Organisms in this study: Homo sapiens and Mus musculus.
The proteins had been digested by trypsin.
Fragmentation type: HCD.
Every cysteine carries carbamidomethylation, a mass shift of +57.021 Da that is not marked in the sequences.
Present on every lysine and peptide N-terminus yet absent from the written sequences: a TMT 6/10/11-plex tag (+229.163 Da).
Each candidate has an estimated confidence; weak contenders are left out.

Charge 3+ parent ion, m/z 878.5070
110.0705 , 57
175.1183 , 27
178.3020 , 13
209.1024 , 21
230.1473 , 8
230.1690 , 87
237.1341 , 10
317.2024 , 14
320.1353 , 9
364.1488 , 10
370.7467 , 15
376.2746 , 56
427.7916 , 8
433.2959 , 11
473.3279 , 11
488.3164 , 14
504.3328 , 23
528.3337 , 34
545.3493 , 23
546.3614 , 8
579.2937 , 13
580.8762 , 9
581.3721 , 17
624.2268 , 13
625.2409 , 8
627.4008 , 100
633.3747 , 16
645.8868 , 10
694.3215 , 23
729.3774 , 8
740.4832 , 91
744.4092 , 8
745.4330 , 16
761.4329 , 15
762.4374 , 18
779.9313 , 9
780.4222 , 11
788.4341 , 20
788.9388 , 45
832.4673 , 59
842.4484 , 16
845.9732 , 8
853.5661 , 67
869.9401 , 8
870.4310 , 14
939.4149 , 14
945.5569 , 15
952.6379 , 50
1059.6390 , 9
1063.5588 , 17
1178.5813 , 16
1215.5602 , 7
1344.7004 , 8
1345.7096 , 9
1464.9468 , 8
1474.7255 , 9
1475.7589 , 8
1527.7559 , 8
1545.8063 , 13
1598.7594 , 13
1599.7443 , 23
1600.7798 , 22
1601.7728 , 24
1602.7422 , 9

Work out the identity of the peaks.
[(376.2746, "y1 +K"), (504.3328, "y2 +Q"), (633.3747, "y3 +E"), (761.4329, "y4 +Q"), (832.4673, "y5 +A"), (945.5569, "y6 +I"), (528.3337, "b4"), (627.4008, "b5 +V"), (740.4832, "b6 +I"), (853.5661, "b7 +L"), (952.6379, "b8 +V"), (545.3493, "b9(2+) +H"), (580.8762, "b10(2+) +A"), (788.4341, "b14(2+)"), (744.4092, "y4-NH3"), (779.9313, "b14-NH3(2+)"), (209.1024, "int(HA)"), (237.1341, "int(VH)"), (110.0705, "imm. H"), (230.1690, "cleaved tag")]

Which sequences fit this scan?
GLGAVILVHAENGDLIAQEQK
Assignment confidence: 0.99

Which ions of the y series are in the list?
y1, y2, y3, y4, y5 and y6.